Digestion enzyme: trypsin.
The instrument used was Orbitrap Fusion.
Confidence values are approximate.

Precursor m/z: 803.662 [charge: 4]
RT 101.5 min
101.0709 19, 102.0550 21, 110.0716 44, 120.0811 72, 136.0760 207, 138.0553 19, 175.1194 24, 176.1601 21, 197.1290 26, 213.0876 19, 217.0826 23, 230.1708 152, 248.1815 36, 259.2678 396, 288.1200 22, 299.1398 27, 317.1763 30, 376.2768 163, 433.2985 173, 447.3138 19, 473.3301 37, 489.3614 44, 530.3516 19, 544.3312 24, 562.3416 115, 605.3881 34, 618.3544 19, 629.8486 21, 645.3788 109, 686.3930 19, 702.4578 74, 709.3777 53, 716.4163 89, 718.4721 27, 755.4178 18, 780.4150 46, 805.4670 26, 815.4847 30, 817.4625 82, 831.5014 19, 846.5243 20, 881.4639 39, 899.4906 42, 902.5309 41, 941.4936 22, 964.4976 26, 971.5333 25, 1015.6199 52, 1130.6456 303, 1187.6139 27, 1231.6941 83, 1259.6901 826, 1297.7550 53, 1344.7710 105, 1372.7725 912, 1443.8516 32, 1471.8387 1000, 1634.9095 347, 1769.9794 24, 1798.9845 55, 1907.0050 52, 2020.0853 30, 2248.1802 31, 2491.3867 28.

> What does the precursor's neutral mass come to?
3210.619 Da, which is the difference m/z − 1.00728 multiplied by 4.

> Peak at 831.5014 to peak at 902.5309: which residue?
Peak-to-peak difference 71.0295; matches alanine (A), residue mass 71.0371.

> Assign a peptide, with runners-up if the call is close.
1) [+229.1629]-K[+229.1629]DEAIDEIVYYVSEAM[+15.9949]TAM[+15.9949]EGK[+229.1629] - 99%

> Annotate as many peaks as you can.
376.2768 y1, 433.2985 y2, 562.3416 y3, 709.3777 y4, 780.4150 y5, 881.4639 y6, 702.4578 b2, 831.5014 b3, 902.5309 b4, 1015.6199 b5, 1130.6456 b6, 1259.6901 b7, 1372.7725 b8, 1471.8387 b9, 1634.9095 b10, 899.4906 b11^2+, 544.3312 y3-H2O, 645.3788 y4-CH4SO, 716.4163 y5-CH4SO, 817.4625 y6-CH4SO, 964.4976 y7-CH4SO, 1231.6941 a7, 1443.8516 a9, 217.0826 int SE, 288.1200 int SEA, 102.0550 imm. E, 136.0760 imm. Y, 230.1708 cleaved tag